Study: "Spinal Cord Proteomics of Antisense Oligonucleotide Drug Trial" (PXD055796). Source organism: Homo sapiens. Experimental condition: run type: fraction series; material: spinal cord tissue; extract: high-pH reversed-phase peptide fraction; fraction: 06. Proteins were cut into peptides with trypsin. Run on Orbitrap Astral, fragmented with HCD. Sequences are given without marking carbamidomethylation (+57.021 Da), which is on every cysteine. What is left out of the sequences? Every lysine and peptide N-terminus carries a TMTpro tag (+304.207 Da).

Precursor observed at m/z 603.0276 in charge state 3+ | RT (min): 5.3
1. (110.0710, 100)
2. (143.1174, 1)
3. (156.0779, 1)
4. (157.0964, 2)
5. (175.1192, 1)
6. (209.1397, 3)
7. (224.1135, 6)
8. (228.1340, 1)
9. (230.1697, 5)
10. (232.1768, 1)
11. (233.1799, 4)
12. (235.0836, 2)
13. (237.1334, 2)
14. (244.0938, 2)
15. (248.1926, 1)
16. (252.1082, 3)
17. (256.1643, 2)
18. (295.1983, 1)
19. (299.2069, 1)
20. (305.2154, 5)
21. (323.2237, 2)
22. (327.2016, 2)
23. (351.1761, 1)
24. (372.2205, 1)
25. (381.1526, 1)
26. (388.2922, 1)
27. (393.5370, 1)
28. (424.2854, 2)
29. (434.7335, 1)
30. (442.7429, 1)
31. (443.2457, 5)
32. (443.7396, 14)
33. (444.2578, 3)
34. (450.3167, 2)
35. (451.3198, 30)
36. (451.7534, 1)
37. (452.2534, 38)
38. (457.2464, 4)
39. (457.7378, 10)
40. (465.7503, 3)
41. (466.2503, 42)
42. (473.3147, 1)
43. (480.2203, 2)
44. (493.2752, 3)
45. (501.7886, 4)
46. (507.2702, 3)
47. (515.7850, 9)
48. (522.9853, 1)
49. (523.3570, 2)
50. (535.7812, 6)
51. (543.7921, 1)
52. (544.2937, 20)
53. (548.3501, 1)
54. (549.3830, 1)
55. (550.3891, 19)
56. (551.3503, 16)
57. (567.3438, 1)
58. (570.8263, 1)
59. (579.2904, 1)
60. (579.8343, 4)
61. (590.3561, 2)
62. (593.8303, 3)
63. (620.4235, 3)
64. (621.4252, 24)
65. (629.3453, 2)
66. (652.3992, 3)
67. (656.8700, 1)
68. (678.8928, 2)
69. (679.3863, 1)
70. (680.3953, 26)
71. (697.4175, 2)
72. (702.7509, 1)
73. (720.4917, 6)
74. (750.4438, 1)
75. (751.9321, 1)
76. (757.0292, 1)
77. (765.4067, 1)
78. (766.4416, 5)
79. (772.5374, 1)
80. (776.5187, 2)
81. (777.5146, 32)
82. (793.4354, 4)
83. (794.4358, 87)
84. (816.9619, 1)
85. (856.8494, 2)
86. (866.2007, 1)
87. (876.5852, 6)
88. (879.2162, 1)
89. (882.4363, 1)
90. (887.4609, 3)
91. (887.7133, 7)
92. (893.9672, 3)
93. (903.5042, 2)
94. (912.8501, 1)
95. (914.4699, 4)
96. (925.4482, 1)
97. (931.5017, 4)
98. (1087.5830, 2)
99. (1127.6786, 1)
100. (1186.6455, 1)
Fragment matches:
451.3198	y1+ +K
550.3891	y2+ +V
621.4252	y3+ +A
720.4917	y4+ +V
777.5146	y5+ +G
876.5852	y6+ +V
1127.6786	y8+ +NH
551.3503	b2+ +FV
680.3953	b3+ +E
794.4358	b4+ +N
931.5017	b5+ +H
466.2503	b5++
515.7850	b6++ +V
1087.5830	b7+ +G
544.2937	b7++
1186.6455	b8+ +V
593.8303	b8++
629.3453	b9++ +A
914.4699	b5-NH3+
457.2464	b5-H2O++
457.7378	b5-NH3++
507.2702	b6-NH3++
535.7812	b7-NH3++
424.2854	a1+
523.3570	a2+
652.3992	a3+
766.4416	a4+
903.5042	a5+
157.0964	VG internal
209.1397	HV-CO internal
224.1135	NH-CO internal
228.1340	GVA internal
237.1334	HV internal
244.0938	EN internal
252.1082	NH internal
256.1643	VGV internal
327.2016	VGVA internal
351.1761	NHV internal
381.1526	ENH internal
480.2203	VENH internal
110.0710	Imm-H
305.2154	cleaved tag
ID: FVENHVGVAVK
Certainty: confident, 99%
PTMs: only the fixed ones; Molecular formula: C71[13C]14H137N17[15N]4O21; Theoretical neutral mass: 1806.0649 Da; Precursor mass error: -2.2 ppm; Bonds covered: 9 of 10; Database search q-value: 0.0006; Order taken from the database: F1-V2